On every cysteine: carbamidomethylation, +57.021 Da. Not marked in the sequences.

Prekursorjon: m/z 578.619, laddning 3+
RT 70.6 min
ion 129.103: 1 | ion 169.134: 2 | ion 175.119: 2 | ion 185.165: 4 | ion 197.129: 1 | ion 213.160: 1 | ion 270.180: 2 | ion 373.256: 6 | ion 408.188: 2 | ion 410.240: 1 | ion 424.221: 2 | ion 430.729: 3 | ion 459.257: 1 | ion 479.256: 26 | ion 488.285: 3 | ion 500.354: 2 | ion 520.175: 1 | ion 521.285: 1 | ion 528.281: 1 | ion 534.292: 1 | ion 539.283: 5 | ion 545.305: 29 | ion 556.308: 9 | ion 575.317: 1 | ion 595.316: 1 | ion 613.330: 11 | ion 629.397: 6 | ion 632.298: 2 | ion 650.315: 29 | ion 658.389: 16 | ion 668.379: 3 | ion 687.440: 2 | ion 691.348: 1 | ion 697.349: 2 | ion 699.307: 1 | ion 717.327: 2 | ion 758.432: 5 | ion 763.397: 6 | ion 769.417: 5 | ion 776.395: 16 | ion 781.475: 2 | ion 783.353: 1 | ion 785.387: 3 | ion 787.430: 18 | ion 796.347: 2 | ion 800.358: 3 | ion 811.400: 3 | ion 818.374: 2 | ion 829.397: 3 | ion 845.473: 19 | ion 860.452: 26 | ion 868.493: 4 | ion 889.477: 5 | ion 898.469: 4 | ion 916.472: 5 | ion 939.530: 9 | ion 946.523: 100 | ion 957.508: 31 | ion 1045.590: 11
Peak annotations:
- y1+, 175.119
- y3+, 373.256
- y4+, 488.285
- y5+, 545.305
- y6+, 658.389
- y7+, 787.430
- y8+, 916.472
- b6+, 717.327
- b7+, 818.374
- y5-NH3+, 528.281
- y7-H2O+, 769.417
- y8-H2O+, 898.469
- b4-H2O+, 410.240
- b5-H2O+, 539.283
- b6-H2O+, 699.307
- b7-H2O+, 800.358
- int. ECTE, 520.175
Rank 1: EGKLECTEELGDVVR
Posterior probability: 99%
Not ruled out: none close
Modifications: only the fixed ones
Elemental formula: C71H120N20O28S
Calculated monoisotopic mass: 1732.8302 Da
Source protein: Clathrin heavy chain (BN1205_084360, B9PTE8)
Position in protein: 484-498
Protein's organism: Toxoplasma gondii
Precursor neutral mass: 1732.835 Da
Residues the ladder does not order: E1-C6

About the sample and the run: Species listed for the study: Homo sapiens and Toxoplasma gondii RH. Experimental condition: strain: RH AP2XII-1 mAID / AP2XI-2 mAID; material: infected human foreskin fibroblast cells; genotype: AP2XII-1 and AP2XI-2 conditional double knockdown (auxin-inducible degron); treatment: indole-3-acetic acid (AP2 depletion); time: 48 h; medium: DMEM with 10% fetal bovine serum. Proteolysis: trypsin. Measurements were performed with Q Exactive HF as the instrument.